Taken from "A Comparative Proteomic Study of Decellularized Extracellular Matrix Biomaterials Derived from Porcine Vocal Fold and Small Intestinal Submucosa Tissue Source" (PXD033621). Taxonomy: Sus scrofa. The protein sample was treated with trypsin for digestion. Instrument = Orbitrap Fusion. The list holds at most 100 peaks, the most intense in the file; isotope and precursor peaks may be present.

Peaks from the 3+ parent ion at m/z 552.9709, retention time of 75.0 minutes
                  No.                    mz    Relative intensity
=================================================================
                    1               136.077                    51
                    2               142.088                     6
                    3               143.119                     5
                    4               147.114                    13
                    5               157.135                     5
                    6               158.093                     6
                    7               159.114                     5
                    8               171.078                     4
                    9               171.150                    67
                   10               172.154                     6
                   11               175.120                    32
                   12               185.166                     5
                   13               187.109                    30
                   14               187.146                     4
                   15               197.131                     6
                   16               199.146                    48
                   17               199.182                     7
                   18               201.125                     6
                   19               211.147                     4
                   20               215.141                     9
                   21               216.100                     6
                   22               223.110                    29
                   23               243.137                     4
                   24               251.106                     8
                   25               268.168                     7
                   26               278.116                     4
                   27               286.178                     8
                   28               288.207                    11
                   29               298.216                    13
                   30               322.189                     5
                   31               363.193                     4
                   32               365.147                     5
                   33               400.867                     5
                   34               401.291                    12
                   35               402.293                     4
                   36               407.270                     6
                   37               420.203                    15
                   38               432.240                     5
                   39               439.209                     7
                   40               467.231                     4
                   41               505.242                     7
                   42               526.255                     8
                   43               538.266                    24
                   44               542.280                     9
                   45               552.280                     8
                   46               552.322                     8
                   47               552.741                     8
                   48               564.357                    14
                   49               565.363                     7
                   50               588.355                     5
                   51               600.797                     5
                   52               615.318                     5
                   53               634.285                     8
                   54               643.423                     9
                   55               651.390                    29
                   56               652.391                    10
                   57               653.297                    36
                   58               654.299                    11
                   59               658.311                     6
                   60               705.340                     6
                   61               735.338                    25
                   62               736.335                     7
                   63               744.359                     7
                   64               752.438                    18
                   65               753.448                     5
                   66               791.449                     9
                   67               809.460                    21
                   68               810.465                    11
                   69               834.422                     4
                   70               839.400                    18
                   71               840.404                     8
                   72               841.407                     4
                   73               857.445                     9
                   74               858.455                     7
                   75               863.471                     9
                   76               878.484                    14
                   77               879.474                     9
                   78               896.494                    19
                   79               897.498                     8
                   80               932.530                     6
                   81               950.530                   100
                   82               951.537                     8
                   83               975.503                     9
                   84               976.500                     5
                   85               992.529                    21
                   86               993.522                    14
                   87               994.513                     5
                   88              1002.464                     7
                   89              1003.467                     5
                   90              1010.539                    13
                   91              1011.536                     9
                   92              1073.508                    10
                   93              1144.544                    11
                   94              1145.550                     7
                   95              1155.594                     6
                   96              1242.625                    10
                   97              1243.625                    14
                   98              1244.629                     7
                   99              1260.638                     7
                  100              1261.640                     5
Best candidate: VVVVSYNSGTSYLIR
ID confidence: 99%
Modified residues: none
Monoisotopic mass: 1655.8883 Da
Precursor error: +1.6 ppm
Backbone bonds with an ion: 12 of 14
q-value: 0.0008
Residues the ladder does not order: S5-Y6
Fragment ions: 136.077 -> Y immonium; 158.093 -> y1-NH3; 171.150 -> a2; 172.154 -> a2 isotope; 175.120 -> y1; 199.146 -> b2; 268.168 -> int. VVS-H2O; 286.178 -> int. VVS; 288.207 -> y2; 298.216 -> b3; 365.147 -> int. SYN; 401.291 -> y3; 402.293 -> y3 isotope; 564.357 -> y4; 565.363 -> y4 isotope; 651.390 -> y5; 652.391 -> y5 isotope; 752.438 -> y6; 753.448 -> y6 isotope; 791.449 -> y7-H2O; 809.460 -> y7; 810.465 -> y7 isotope; 878.484 -> y8-H2O; 879.474 -> y8-NH3; 896.494 -> y8; 897.498 -> y8 isotope; 992.529 -> y9-H2O; 1010.539 -> y9; 1011.536 -> y9 isotope; 1155.594 -> y10-H2O; 1242.625 -> y11-H2O; 1243.625 -> y11-H2O isotope; 1244.629 -> y11-H2O 2nd isotope; 1260.638 -> y11; 1261.640 -> y11 isotope